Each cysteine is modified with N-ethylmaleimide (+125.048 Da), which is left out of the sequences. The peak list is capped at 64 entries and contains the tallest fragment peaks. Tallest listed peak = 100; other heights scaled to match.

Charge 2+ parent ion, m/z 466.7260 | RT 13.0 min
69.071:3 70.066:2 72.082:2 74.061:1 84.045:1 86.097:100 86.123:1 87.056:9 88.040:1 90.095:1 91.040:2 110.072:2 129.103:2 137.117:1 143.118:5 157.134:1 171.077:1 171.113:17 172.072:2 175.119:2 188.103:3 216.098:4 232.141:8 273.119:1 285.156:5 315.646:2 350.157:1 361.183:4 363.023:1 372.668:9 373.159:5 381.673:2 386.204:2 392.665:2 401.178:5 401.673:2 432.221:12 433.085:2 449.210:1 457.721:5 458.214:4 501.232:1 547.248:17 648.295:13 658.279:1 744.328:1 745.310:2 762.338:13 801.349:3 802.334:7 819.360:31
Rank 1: IGNTDAEGR
Conf.: 0.99
Chemical formula: C36H61N13O16
Theoretical neutral mass: 931.4359 Da
Error: +1.6 ppm
Cleavages seen: 8 of 8
Taxon: Drosophila melanogaster
Explained peaks:
| m/z | ion |
|---|---|
| 74.061 | imm(T) |
| 84.045 | imm(E-H2O) |
| 86.097 | imm(L/I) |
| 87.056 | imm(N) |
| 88.040 | imm(D) |
| 143.118 | a2 |
| 171.113 | b2 |
| 172.072 | internal-GN |
| 175.119 | y1 |
| 188.103 | internal-NT-CO |
| 216.098 | internal-NT |
| 232.141 | y2 |
| 273.119 | internal-GNT |
| 285.156 | b3 |
| 315.646 | y6-H2O 2+ |
| 361.183 | y3 |
| 372.668 | y7-H2O 2+ |
| 373.159 | y7-NH3 2+ |
| 381.673 | y7 2+ |
| 386.204 | b4 |
| 401.178 | y8-H2O 2+ |
| 401.673 | y8-NH3 2+ |
| 432.221 | y4 |
| 457.721 | precursor-H2O 2+ |
| 458.214 | precursor-NH3 2+ |
| 501.232 | b5 |
| 547.248 | y5 |
| 648.295 | y6 |
| 744.328 | y7-H2O |
| 745.310 | y7-NH3 |
| 762.338 | y7 |
| 801.349 | y8-H2O |
| 802.334 | y8-NH3 |
| 819.360 | y8 |

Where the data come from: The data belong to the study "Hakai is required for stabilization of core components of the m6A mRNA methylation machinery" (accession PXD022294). Sampled organism(s): Drosophila melanogaster. The digest was prepared with trypsin. For these measurements the instrument was Q Exactive Plus and fragmentation was done by HCD.